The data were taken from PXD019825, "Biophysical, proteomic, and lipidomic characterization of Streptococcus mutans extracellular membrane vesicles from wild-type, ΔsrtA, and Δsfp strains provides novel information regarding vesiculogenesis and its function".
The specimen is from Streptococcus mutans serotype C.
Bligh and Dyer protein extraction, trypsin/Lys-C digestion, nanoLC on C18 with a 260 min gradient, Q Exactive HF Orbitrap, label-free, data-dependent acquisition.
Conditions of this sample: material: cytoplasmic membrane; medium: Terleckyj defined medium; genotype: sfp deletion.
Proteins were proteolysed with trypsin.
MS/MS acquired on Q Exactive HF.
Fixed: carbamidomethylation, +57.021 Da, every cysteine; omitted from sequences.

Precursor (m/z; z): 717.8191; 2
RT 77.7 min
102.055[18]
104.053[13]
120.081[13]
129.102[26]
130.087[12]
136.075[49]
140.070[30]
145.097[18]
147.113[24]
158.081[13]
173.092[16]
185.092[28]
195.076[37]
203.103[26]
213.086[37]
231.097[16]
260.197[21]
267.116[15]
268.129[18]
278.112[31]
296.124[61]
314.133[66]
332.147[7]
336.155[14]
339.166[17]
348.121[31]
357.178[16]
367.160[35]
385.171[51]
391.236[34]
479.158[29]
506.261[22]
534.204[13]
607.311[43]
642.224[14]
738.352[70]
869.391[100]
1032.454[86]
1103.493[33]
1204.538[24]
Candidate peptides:
  ETTAYMMTDMLK | confident, 99%
Modified residues: none | Molecular formula: C60H99N13O21S3 | Calculated mass: 1433.6241 Da | Mass error: -0.3 ppm | Bonds covered: 10 of 11 | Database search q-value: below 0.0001 | Protein match: Penicillin-binding protein PBP1A (pbp1a, A0AAX1K0V0) | Stretches of unproven order: E1-T2
Ion assignments: 147.113 = y1; 260.197 = y2; 391.236 = y3; 506.261 = y4; 607.311 = y5; 738.352 = y6; 869.391 = y7; 1032.454 = y8; 1103.493 = y9; 1204.538 = y10; 231.097 = b2; 332.147 = b3; 129.102 = y1-H2O; 130.087 = y1-NH3; 213.086 = b2-H2O; 314.133 = b3-H2O; 385.171 = b4-H2O; 102.055 = a1; 203.103 = a2; 145.097 = int. TA-CO; 173.092 = int. TA; 336.155 = int. TAY; 348.121 = int. MTD; 104.053 = immonium M; 136.075 = immonium Y